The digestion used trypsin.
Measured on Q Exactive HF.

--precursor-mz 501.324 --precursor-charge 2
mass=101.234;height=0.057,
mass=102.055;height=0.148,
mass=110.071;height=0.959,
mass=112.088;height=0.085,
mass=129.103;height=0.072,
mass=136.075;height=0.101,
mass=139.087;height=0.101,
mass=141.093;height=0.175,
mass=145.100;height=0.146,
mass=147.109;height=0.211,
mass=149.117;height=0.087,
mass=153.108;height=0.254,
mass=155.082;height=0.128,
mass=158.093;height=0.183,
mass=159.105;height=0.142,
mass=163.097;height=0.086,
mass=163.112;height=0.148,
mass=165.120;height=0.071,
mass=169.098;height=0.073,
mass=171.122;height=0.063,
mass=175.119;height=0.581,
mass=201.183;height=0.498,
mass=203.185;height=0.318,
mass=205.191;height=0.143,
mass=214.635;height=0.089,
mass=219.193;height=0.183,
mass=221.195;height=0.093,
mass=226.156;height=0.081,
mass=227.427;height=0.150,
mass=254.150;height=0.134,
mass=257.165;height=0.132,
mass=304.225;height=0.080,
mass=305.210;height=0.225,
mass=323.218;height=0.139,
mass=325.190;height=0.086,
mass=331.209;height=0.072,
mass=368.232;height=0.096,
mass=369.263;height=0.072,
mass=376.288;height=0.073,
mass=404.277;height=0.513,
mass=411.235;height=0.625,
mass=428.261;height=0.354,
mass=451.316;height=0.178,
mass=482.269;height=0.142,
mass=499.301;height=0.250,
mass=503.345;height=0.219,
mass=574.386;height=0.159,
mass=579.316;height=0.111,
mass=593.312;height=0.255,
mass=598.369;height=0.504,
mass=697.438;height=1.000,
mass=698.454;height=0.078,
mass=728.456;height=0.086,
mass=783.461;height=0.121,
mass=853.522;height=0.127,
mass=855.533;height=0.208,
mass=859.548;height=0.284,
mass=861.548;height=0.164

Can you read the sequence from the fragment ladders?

The uncharged mass of the precursor at m/z 501.324 (2+) is 1000.633 Da.

Stepping through the y ions from the C-terminus, beginning from water plus a proton (19.018):
y1 175.119: +156.101 = R
y? 331.209: +156.090 = possibly R, or G + V (order not shown)
y? 428.261: +97.052 = P
y? 499.301: +71.040 = A
y? 598.369: +99.068 = V
Intact peptide (MH+) less the final y ion: 403.27 = V with the terminal +304.21

Stepping through the b ions from the N-terminus, beginning from a proton (1.007):
b1 404.277: +403.270 = V with the terminal +304.21
b2 503.345: +99.068 = V
b3 574.386: +71.041 = A
b5 728.456: +154.070 = possibly G + P (order not shown)
Last b -> MH+ - H2O (whole peptide): 255.17 = possibly R + V (order not shown)

Across the two ladders, b 728.456 to the complement of y 331.209: 57.02 = G
Across the two ladders, b 728.456 to the complement of y 175.119: 99.07 = V

For the matched peptide, (itraq8)-VVAPGVR, the calculated mass is 1000.634 Da.

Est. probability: 0.99
Assigned peaks:
* 411.235 = y4-NH3
* 175.119 = y1
* 404.277 = b1
* 598.369 = y6
* 428.261 = y4
* 499.301 = y5
* 503.345 = b2
* 158.093 = y1-NH3
* 574.386 = b3
* 482.269 = y5-NH3
* 254.150 = internal-PGV
* 257.165 = y2-NH3
* 214.635 = y4++
* 728.456 = b5
* 112.088 = immonium R-NH3
* 376.288 = a1
* 331.209 = y3